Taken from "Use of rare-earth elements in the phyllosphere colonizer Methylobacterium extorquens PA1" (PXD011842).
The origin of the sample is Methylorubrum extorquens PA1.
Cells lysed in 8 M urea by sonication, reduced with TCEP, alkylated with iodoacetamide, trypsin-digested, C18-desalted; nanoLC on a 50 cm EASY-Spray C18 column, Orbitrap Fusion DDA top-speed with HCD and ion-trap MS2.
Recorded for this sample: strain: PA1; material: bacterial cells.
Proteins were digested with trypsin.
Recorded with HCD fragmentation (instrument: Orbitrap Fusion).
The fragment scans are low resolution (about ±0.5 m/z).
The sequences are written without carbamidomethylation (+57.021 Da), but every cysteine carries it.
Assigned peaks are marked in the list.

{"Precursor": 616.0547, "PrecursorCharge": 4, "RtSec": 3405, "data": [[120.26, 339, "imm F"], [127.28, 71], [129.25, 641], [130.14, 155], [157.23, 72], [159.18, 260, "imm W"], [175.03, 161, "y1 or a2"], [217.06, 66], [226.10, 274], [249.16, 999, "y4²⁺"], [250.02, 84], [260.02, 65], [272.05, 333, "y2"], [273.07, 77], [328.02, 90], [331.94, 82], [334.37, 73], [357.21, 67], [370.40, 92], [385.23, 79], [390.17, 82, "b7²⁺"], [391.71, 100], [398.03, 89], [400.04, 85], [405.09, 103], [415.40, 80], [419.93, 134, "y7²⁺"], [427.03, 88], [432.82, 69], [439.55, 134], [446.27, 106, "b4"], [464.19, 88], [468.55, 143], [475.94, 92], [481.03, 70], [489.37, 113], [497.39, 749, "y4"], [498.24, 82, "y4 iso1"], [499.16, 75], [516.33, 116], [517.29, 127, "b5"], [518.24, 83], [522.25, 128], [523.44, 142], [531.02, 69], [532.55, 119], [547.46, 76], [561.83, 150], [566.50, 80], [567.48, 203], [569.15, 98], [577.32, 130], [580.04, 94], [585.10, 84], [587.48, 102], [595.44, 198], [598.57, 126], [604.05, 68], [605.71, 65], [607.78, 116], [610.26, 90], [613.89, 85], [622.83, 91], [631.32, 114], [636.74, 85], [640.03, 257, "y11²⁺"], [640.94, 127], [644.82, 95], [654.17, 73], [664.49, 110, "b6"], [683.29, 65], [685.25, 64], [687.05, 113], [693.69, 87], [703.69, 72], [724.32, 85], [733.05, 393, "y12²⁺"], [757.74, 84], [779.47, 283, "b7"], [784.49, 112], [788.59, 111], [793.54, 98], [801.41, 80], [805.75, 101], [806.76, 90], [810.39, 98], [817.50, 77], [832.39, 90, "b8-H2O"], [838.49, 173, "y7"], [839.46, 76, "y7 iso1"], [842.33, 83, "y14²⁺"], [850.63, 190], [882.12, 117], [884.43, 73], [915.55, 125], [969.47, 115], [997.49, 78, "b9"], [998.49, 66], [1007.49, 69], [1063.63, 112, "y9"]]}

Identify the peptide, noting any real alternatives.
- AMKDAFDAFWSQPKPEDPKPR	99%

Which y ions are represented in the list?
y2, y4, y7, y9, y11, y12 and y14.

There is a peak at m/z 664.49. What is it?
The identity of the m/z 664.49 peak is b6: the first 6 residues (AMKDAF), charge 1+.

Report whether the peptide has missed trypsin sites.
1: after K3.

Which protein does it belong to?
DUF937 domain-containing protein (KEC54_14620, A0AAX3W9V4), residues 214 to 234 (shared; other genes: 2).